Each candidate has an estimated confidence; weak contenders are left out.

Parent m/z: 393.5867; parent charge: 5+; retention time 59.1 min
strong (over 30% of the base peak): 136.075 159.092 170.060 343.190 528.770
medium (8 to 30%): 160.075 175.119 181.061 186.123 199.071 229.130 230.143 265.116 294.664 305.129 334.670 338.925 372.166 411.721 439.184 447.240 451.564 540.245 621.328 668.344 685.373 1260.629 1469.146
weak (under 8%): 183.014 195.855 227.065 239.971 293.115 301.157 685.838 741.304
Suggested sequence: WYEDEGKYAHPEAGRR
Assignment confidence: 99%
Modified residues: none | Theoretical neutral mass: 1962.8973 Da | Mass error: -0.1 ppm | Explained intensity: 65% | Cleavages seen: 8 of 15 | Observed mass: 1962.897 Da | Order not fixed by the main ion series: W1-E5, G6-K7, A13-R15
Marked peaks: Imm-Y 136.075; Imm-W 159.092; y1 175.119; int GK 186.123; y6^3 229.130; y4^2 230.143; int YE-28 265.116; int YE 293.115; y5^2 294.664; y6^2 343.190; int YAH 372.166; y7^2 411.721; y8^2 447.240; y9^2 528.770; y11^2 621.328; y6-17 668.344; y6 685.373

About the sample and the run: The study covers Leishmania tarentolae and Trypanosoma cruzi cruzi. Enzyme used for proteolysis: trypsin. The instrument used was Q Exactive.